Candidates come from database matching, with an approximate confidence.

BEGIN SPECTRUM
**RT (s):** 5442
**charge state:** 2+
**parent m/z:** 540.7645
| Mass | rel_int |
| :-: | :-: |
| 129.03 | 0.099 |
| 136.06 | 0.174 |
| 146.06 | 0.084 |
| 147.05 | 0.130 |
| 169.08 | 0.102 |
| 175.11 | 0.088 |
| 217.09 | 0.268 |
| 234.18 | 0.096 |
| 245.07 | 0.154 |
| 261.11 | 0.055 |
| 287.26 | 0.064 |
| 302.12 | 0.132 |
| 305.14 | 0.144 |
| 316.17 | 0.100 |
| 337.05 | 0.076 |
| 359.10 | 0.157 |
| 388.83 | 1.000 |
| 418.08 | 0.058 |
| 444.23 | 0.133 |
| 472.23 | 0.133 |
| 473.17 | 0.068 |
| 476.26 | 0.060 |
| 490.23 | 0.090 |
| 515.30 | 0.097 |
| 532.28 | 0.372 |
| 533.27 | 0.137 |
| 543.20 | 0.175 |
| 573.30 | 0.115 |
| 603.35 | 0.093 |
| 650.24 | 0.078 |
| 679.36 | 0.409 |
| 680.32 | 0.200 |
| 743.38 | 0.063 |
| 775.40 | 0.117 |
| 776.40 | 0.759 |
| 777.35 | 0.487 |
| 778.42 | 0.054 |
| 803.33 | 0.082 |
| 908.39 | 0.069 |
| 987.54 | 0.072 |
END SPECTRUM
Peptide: (ac)-MMPFGGIASK (99%)
Molecular formula: C48H77N11O13S2 | Theoretical neutral mass: 1079.5144 Da | Intensity explained: 63% | From protein: Calpain-1 catalytic subunit (capn11.L, Q6PAF2) | Residues: 1-10 | Precursor neutral mass: 1079.514 Da | Stretches of unproven order: M1-M2, G5-A8
Annotated peaks: 129.03 y1-H2O | 146.06 a1 | 147.05 y1 | 217.09 y2-NH3 | 234.18 y2 | 305.14 y3 or b2 | 388.83 y8^2 | 515.30 y6-NH3 | 532.28 y6 | 533.27 y6 M+1 | 679.36 y7 | 680.32 y7 M+1 | 776.40 y8 | 777.35 y8 M+1

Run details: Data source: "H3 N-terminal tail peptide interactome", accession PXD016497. The sample was taken from Xenopus laevis. Recorded for this sample: material: egg extract; extract: biotinylated H3.3 N-terminal tail peptide pull-down, streptavidin beads. Digestion was done with trypsin. Data were collected with HCD fragmentation on Orbitrap Fusion. Low-resolution MS/MS; allow 0.5 m/z on fragment masses.